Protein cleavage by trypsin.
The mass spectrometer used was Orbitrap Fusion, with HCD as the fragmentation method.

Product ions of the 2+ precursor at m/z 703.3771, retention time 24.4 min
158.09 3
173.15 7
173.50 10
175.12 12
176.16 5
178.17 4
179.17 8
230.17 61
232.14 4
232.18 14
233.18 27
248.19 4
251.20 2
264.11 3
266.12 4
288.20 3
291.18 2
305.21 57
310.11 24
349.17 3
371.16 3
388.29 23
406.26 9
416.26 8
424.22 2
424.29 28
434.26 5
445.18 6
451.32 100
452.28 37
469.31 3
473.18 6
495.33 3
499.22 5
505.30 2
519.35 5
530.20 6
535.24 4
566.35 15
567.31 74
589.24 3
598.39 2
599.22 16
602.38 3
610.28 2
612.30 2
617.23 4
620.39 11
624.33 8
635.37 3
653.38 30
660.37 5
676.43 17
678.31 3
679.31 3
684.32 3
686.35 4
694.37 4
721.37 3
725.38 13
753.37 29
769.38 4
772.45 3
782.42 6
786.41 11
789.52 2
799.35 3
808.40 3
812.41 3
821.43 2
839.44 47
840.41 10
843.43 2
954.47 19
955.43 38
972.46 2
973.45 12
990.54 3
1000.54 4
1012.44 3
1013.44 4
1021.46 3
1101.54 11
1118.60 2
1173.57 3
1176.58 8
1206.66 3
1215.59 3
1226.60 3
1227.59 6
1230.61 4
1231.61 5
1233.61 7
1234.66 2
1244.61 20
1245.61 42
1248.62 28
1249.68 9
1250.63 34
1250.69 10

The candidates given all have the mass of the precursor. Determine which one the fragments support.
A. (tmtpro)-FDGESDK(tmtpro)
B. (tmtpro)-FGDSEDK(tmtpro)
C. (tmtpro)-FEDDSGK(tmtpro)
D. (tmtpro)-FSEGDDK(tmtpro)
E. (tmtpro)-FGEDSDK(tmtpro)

Answer: A, (tmtpro)-FDGESDK(tmtpro). Compare the matched b and y ions: 12 for A, 8 for B, 4 for C, 7 for D and 8 for E.

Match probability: 0.99
Fragment assignments:
mz,ion
305.21,whole tag
424.29,a1+
451.32,y1+
452.28,b1+
566.35,y2+
567.31,b2+
624.33,b3+
635.37,y3-H2O+
653.38,y3+
694.37,prec-H2O++
725.38,a4+
753.37,b4+
782.42,y4+
812.41,a5+
821.43,y5-H2O+
839.44,y5+
840.41,b5+
954.47,y6+
955.43,b6+